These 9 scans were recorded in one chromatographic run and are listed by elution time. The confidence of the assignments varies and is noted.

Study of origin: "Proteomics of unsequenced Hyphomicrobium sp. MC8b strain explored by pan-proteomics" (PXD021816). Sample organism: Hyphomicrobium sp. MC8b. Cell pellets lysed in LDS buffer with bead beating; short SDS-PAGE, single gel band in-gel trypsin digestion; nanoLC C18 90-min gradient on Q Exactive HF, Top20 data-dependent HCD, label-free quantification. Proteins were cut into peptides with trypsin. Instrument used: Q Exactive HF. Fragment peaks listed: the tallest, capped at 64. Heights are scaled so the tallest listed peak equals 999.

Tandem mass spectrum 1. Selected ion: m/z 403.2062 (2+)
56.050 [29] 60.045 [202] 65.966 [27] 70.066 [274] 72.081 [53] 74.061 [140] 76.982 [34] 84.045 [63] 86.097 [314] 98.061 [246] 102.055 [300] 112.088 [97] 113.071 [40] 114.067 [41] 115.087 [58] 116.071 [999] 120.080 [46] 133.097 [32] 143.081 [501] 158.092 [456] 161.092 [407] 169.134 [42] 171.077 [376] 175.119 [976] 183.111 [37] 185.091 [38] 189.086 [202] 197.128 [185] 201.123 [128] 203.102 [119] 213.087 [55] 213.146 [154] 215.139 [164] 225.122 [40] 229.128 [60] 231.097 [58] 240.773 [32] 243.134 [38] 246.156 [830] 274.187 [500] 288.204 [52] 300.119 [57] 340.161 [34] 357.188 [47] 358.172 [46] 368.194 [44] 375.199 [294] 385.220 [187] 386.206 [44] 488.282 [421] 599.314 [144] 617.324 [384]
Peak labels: y1 +R (175.119); y2 +A (246.156); y3 +E (375.199); y4 +I (488.282); y5 +E (617.324); b2 +ST (189.086); y1-NH3 (158.092); y2-NH3 (229.128); y3-H2O (357.188); y3-NH3 (358.172); y5-H2O (599.314); b2-H2O (171.077); b3-H2O (300.119); a1 (60.045); a2 (161.092); internal TE-CO (203.102); internal TE-H2O (213.087); internal EI-CO (215.139); internal EI-H2O (225.122); internal TE (231.097); internal EI (243.134); T immonium (74.061); E-H2O immonium (84.045); L/I immonium (86.097); E immonium (102.055); R-NH3 immonium (112.088)
Possible peptides:
#1 STEIEAR: high, 90%

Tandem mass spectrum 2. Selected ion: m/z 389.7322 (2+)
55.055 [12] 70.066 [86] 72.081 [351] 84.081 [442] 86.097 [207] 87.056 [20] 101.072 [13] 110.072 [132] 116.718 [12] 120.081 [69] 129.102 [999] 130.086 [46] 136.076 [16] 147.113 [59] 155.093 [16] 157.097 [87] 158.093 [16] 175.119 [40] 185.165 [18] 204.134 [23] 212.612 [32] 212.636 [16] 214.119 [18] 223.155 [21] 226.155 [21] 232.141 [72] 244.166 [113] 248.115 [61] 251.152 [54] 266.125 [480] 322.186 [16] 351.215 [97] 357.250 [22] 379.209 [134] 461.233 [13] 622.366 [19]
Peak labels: y1 +K (147.113); y2 +P (244.166); y3 +L (357.250); y6 +GAH (622.366); b2 +GV (157.097); b3 +G (214.119); y1-NH3 (130.086); y2-H2O (226.155); a2 (129.102); internal HL-CO (223.155); internal HL (251.152); internal GAH (266.125); internal AHL (322.186); internal GAHL (379.209); P immonium (70.066); V immonium (72.081); K-NH3 immonium (84.081); L/I immonium (86.097); H immonium (110.072)
Possible peptides:
#1 GVGAHLPK: low, 60%

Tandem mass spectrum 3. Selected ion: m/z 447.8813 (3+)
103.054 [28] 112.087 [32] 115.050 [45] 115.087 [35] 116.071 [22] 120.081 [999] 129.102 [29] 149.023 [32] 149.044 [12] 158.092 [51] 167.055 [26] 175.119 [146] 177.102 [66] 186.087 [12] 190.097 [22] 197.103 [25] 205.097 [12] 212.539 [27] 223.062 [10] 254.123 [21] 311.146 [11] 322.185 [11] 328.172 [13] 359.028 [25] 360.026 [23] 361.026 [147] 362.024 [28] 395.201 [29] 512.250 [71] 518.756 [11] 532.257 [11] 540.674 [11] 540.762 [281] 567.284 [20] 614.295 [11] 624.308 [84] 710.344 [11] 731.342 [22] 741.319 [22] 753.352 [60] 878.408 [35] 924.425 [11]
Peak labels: y1 +R (175.119); y2 +F (322.185); y5 +GST (567.284); y6 +G (624.308); y7 +E (753.352); y10²⁺ +GGR (512.250); y11²⁺ +G (540.762); y12²⁺ +F (614.295); b2 +GG (115.050); y1-NH3 (158.092); y11-NH3²⁺ (532.257); internal GF-CO (177.102); internal GF (205.097); internal GGGR (328.172); R-NH3 immonium (112.087); F immonium (120.081)
Possible peptides:
#1 GGFGGGREGGSTFR: high, 90%

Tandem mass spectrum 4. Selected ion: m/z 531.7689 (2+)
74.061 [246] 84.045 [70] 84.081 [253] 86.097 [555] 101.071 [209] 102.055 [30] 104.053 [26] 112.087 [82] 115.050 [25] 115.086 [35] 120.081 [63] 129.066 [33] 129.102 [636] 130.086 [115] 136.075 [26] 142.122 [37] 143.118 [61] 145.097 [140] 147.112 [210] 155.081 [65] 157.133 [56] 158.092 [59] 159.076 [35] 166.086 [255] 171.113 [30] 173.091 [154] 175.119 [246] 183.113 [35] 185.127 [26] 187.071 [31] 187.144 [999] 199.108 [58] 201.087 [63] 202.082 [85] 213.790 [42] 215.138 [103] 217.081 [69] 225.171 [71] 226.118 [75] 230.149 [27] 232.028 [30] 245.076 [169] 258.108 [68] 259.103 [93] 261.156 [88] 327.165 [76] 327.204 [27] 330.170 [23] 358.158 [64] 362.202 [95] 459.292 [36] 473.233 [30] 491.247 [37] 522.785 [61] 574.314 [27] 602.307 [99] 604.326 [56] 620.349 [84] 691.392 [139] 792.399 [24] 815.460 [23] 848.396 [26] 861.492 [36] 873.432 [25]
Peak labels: y1 +K (147.112); y2 +N (261.156); y3 +T (362.202); y4 +E (491.247); y5 +I (604.326); b3 +TVE (330.170); y1-H2O (129.102); y1-NH3 (130.086); y4-H2O (473.233); b2-H2O (183.113); a1 (74.061); internal VEE (358.158); E-H2O immonium (84.045); K-NH3 immonium (84.081); L/I immonium (86.097); E immonium (102.055)
Possible peptides:
#1 TVEEIETNK: high, 95%

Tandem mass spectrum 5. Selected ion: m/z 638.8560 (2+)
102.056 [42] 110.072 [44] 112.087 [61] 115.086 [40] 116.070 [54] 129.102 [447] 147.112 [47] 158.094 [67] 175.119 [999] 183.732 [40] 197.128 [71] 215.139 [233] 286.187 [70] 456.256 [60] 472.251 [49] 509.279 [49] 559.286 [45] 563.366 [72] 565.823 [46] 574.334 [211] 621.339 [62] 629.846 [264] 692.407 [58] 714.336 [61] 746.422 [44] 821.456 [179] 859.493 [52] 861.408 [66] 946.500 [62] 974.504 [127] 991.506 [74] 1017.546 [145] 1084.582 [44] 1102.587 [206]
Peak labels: y1 +R (175.119); y4 +FLK (563.366); y5 +E (692.407); y6 +E (821.456); y9²⁺ +LGR (574.334); b4 (456.256); b6 +EE (714.336); b7 +F (861.408); b9 +LK (1102.587); y1-NH3 (158.094); y2-NH3 (286.187); y8-NH3 (1017.546); y8-NH3²⁺ (509.279); y9-NH3²⁺ (565.823); b9-H2O (1084.582); a1 (102.056); a2 (215.139); parent-H2O²⁺ (629.846); R-NH3 immonium (112.087)
Possible peptides:
#1 ELGREEFLKR: very high, 98%

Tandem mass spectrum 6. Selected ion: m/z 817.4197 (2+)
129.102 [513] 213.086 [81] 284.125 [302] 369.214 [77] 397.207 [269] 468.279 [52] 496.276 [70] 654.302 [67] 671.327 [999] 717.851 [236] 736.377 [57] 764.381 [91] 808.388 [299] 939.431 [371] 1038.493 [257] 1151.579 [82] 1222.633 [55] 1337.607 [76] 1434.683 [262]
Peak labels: y6 (671.327); y7 +H (808.388); y8 +M (939.431); y9 +V (1038.493); y10 +L (1151.579); y13 +PDA (1434.683); y13²⁺ (717.851); y6-NH3 (654.302); internal PD (213.086); internal PDA (284.125); internal PDAL (397.207); internal PDALV (496.276)
Possible peptides:
#1 AKPDALVMHPGPMNR: very high, 98%

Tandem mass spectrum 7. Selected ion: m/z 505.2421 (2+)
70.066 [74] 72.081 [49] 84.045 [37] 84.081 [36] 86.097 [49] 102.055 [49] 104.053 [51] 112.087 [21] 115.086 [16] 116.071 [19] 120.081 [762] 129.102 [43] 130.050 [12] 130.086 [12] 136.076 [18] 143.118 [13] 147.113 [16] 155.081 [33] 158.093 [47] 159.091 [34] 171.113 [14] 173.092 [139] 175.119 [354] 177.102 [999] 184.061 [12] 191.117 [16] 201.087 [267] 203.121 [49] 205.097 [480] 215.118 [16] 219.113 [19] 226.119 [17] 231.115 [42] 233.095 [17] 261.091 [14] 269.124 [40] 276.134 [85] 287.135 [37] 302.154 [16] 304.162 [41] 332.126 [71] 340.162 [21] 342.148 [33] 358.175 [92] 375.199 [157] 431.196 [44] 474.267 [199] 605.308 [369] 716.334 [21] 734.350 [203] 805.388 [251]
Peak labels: y1 +R (175.119); y2 +E (304.162); y4 +AV (474.267); y5 +M (605.308); y6 +E (734.350); y1-NH3 (158.093); y2-NH3 (287.135); y6-H2O (716.334); internal MAV (302.154); internal EMA (332.126); internal EMAV (431.196); V immonium (72.081); E-H2O immonium (84.045); K-NH3 immonium (84.081); E immonium (102.055); M immonium (104.053); R-NH3 immonium (112.087)
Possible peptides:
#1 M[+15.9949]KEMAVER: moderate, 80%

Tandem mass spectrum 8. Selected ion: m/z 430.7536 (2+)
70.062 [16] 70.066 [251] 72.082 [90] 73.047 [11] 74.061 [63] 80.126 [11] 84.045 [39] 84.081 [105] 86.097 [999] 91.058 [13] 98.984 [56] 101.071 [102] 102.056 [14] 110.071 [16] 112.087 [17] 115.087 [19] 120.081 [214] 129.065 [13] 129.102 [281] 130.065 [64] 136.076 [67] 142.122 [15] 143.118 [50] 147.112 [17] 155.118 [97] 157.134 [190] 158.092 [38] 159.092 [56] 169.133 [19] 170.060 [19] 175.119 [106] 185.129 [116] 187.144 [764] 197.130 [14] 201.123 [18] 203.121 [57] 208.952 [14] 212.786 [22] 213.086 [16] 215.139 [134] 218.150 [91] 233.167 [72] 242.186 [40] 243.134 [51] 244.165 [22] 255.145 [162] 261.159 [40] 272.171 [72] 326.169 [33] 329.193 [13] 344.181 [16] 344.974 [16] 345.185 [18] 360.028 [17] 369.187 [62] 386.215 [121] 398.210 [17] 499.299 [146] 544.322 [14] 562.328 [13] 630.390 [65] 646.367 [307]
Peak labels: -
Possible peptides: unassigned

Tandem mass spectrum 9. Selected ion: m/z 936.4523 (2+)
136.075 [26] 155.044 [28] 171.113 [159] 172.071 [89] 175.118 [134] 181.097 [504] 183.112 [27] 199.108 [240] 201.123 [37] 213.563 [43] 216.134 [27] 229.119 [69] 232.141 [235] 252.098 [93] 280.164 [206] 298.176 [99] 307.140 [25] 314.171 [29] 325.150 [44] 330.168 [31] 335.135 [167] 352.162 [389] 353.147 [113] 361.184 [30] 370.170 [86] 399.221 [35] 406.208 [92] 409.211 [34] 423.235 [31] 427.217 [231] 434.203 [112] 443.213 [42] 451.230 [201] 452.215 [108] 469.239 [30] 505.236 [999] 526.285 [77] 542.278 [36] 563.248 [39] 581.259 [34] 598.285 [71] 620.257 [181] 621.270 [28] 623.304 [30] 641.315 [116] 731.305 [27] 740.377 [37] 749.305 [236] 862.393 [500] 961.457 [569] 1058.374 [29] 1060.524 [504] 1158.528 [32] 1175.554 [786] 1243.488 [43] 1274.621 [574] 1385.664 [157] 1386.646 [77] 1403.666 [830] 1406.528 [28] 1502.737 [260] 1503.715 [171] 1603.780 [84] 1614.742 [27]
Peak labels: -
Possible peptides: none found